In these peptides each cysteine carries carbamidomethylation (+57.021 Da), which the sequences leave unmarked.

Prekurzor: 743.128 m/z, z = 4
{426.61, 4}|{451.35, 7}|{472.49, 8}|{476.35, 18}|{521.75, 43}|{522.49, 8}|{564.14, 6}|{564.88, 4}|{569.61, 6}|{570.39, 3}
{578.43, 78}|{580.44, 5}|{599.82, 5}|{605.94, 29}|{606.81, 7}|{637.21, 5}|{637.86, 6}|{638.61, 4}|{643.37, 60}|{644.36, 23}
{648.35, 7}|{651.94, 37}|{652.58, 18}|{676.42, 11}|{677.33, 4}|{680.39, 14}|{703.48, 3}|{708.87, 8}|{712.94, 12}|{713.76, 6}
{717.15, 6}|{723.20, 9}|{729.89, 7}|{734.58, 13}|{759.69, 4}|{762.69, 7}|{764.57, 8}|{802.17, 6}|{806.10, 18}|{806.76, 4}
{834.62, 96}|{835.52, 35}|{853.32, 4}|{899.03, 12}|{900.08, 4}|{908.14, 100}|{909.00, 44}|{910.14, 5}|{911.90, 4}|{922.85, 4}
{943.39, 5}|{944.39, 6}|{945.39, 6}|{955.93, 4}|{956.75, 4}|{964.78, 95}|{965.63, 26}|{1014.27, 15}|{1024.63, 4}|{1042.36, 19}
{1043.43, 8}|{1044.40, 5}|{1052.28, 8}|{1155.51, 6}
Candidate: HSLICDGCVIFGSVENSIISHDIIVGK
ID confidence: high, 99%
Elemental formula: C129H209N35O41S2
Share of listed intensity explained: 64%
Bonds covered: 7 of 26
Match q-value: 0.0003
Measured neutral mass: 2968.483 Da
Order taken from the database: H1-I4, C5-C8, S13-V14, E15-K27
Fragment annotation:
m/z 712.94: y13++
m/z 806.10: y15++
m/z 834.62: y16++
m/z 908.14: y17++
m/z 605.94: y17+++
m/z 964.78: y18++
m/z 643.37: y18+++
m/z 1014.27: y19++
m/z 676.42: y19+++
m/z 451.35: b4+
m/z 943.39: b8+
m/z 472.49: b8++
m/z 1042.36: b9+
m/z 521.75: b9++
m/z 1155.51: b10+
m/z 578.43: b10++
m/z 651.94: b11++
m/z 680.39: b12++
m/z 899.03: y17-H2O++
m/z 1043.43: b9+ iso1

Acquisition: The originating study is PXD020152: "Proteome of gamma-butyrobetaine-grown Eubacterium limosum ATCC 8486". Material from Eubacterium limosum was analysed. Recorded for this sample: strain: ATCC 8486; genome: CP019962.1; material: cells; treatment: gamma-butyrobetaine as growth substrate; dose: 50 mM; medium: defined anaerobic low salt medium. Proteolysis was carried out with trypsin. Spectra were acquired on Orbitrap Fusion. The fragment scans are low resolution (about ±0.5 m/z).